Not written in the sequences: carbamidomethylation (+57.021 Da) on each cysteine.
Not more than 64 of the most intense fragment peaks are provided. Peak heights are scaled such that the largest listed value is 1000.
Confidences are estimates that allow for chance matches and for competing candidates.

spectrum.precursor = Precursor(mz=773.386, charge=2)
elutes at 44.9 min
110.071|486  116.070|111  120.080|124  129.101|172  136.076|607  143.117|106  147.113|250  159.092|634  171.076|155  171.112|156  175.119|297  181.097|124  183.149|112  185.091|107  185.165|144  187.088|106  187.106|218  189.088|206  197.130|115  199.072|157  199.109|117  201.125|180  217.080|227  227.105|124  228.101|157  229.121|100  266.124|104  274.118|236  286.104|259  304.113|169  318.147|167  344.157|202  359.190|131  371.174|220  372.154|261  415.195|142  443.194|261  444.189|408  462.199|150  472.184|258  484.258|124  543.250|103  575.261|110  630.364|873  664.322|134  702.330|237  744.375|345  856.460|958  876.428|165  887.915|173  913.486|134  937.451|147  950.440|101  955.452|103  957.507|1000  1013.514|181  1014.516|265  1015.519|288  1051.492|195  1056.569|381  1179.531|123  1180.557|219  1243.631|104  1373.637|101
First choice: ESSWVTPEPCLLK
Confidence: 0.99
Chemical formula: C69H108N16O22S
Matched intensity: 40%
Backbone bonds with an ion: 7 of 12
From protein: IQ motif containing GTPase activating protein 2 (IQGAP2, A0AAA9TLU6)
Residues: 623-635
Observed mass: 1544.757 Da
Residues the ladder does not order: E1-S2, P7-E8, P9-L12
Ions assigned:
147.113	y1
630.364	y5
856.460	y7
957.507	y8
1056.569	y9
217.080	b2
304.113	b3
129.101	y1-18
199.072	b2-18
286.104	b3-18
472.184	b4-18
189.088	a2
371.174	int(PCL)
484.258	int(WVTP)
159.092	immonium W

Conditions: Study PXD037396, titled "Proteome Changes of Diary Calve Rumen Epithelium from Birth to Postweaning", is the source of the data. Sample species: Bos taurus. Cleavage enzyme: trypsin. The instrument was Q Exactive HF, and the fragmentation method was HCD.